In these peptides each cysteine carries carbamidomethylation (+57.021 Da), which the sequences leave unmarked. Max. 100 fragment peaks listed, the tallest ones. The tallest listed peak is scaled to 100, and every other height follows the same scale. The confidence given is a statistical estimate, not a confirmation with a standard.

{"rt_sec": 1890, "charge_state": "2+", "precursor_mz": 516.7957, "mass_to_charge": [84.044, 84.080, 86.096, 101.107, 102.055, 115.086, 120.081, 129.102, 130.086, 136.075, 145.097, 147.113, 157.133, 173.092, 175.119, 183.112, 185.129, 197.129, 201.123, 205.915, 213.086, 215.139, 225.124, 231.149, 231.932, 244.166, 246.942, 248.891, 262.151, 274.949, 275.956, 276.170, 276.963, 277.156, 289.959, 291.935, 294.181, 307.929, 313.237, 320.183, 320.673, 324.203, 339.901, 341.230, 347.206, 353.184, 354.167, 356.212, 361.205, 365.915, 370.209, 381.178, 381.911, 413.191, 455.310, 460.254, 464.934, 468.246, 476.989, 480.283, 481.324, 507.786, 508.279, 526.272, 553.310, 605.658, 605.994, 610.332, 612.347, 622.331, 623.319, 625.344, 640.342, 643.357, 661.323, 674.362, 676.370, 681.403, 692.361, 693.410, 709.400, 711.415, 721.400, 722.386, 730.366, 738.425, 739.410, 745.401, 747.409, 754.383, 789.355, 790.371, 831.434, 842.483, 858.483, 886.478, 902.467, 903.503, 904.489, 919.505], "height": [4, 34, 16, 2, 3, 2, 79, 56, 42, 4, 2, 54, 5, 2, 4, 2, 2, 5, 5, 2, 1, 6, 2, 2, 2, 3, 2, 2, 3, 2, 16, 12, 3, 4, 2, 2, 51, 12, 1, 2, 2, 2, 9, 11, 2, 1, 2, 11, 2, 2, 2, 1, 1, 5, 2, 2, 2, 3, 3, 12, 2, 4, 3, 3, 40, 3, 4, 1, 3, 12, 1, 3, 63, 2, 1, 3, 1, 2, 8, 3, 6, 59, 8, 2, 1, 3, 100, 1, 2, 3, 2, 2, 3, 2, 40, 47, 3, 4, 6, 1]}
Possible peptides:
1. LARPDSVFK (confidence 99%)
Formula: C47H77N13O13
Theoretical neutral mass: 1031.5764 Da
Error: +0.5 ppm
Intensity explained: 80%
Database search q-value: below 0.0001
Source protein: monogalactosyldiacylglycerol synthase (KIW84_060695, A0A9D4W2X5)
Marked peaks:
mz,ion
739.41,b(7)+
120.08,imm(F)
640.34,b(6)+
711.42,a(7)+
129.10,y(1)-H2O+
147.11,y(1)+
294.18,y(2)+
886.48,b(8)+
130.09,y(1)-NH3+
858.48,a(8)+
553.31,b(5)+
84.08,imm(K-NH3)
86.10,imm(L/I)
622.33,b(6)-H2O+
480.28,y(4)+
276.17,y(2)-H2O+
341.23,b(3)+
692.36,y(6)+
721.40,b(7)-H2O+
157.13,a(2)+
507.79,p-H2O++
277.16,b(5)++
831.43,y(7)-NH3+
508.28,p-NH3++
612.35,a(6)+
902.47,y(8)-NH3+
722.39,b(7)-NH3+
185.13,b(2)+
320.67,b(6)++
361.21,b(7)-H2O++
101.11,imm(K)
370.21,b(7)++
460.25,y(8)++
324.20,b(3)-NH3+
919.51,y(8)+
213.09,internal PD
313.24,a(3)+
623.32,b(6)-NH3+

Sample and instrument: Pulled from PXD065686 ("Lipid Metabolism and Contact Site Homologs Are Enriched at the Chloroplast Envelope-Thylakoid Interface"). Taxonomy: Lathyrus oleraceus. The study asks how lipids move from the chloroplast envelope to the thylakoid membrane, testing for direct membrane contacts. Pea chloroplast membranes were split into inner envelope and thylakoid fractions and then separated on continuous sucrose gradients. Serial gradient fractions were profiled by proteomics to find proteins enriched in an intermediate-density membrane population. Experimental condition: material: chloroplast membrane fraction; extract: sucrose gradient membrane fraction, in-gel tryptic digest. The protease here was trypsin. The instrument in this experiment was Orbitrap Eclipse.